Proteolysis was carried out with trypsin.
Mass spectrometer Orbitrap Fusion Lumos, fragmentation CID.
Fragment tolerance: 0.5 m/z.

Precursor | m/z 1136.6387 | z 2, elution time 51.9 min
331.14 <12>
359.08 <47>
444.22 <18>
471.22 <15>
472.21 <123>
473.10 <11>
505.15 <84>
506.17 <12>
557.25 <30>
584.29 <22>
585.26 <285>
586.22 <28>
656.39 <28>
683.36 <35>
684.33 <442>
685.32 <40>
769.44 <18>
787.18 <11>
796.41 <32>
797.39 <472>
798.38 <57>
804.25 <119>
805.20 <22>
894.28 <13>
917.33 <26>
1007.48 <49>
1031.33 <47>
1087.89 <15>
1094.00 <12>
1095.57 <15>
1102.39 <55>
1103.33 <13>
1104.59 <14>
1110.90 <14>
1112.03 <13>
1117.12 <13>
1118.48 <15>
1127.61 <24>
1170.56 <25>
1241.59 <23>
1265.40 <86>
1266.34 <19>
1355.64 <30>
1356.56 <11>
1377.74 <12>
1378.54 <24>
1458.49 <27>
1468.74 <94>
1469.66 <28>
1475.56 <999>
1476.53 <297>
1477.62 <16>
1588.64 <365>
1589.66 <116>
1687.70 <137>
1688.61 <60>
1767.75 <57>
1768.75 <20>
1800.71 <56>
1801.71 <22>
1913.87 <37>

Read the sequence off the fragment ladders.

Converting the precursor at m/z 1136.6387 (2+) to neutral mass gives 2271.263 Da.

y ions in order from the C-terminus, measured from water plus a proton (19.018):
y? 505.15: +486.13 = possibly E + K(+229.16) (order not shown)
y? 804.25: +299.10 = possibly L/I + W (order not shown)
y? 917.33: +113.08 = L/I
y? 1031.33: +114.00 = N
y? 1102.39: +71.06 = A
y? 1265.40: +163.01 = Y
y? 1378.54: +113.14 = L/I
y? 1475.56: +97.02 = P
y? 1588.64: +113.08 = L/I
y? 1687.70: +99.06 = V
y? 1800.71: +113.01 = L/I
y? 1913.87: +113.16 = L/I
Between the last y ion and the whole peptide (MH+): 358.40 = E with the terminal +229.16

The b ions, taken from the N-terminus, build up from a proton (1.007):
b1 359.08: +358.07 = E with the terminal +229.16
b2 472.21: +113.13 = L/I
b3 585.26: +113.05 = L/I
b4 684.33: +99.07 = V
b5 797.39: +113.06 = L/I
b7 1007.48: +210.09 = possibly L/I + P (order not shown)
b8 1170.56: +163.08 = Y
b9 1241.59: +71.03 = A
b10 1355.64: +114.05 = N
b11 1468.74: +113.10 = L/I
b? 1767.75: +299.01 = possibly L/I + W (order not shown)
From: last b ion; to: whole peptide (MH+ - H2O); difference: 486.51 = possibly E + K(+229.16) (order not shown)

Together the steps give (tmt)-ELLVLPLYANL{299.01}{486.13}, with each open stretch written as its mass. L = Leu or Ile.

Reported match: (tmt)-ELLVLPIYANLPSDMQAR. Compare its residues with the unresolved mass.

- PSD: calculated 299.112, observed 299.01
- MQAR: calculated 486.237, observed 486.13
Calculated mass 2271.250 Da; observed 2271.263 Da.

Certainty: almost certain, 99%
Fragment matches: 505.15 (y(4)), 804.25 (y(7)), 917.33 (y(8)), 1031.33 (y(9)), 1102.39 (y(10)), 1265.40 (y(11)), 1378.54 (y(12)), 1475.56 (y(13)), 1588.64 (y(14)), 1687.70 (y(15)), 1800.71 (y(16)), 1913.87 (y(17)), 359.08 (b(1)), 472.21 (b(2)), 585.26 (b(3)), 684.33 (b(4)), 797.39 (b(5)), 1007.48 (b(7)), 1170.56 (b(8)), 1241.59 (b(9)), 1355.64 (b(10)), 1468.74 (b(11)), 1767.75 (b(14)), 1458.49 (y(13)-NH3), 557.25 (a(3)), 656.39 (a(4)), 1127.61 (precursor-H2O^2), 473.10 (b(2) 13C), 506.17 (y(4) 13C), 586.22 (b(3) 13C), 685.32 (b(4) 13C), 798.38 (b(5) 13C), 805.20 (y(7) 13C), 1103.33 (y(10) 13C), 1266.34 (y(11) 13C), 1356.56 (b(10) 13C), 1469.66 (b(11) 13C), 1476.53 (y(13) 13C), 1589.66 (y(14) 13C), 1688.61 (y(15) 13C), 1768.75 (b(14) 13C), 1801.71 (y(16) 13C)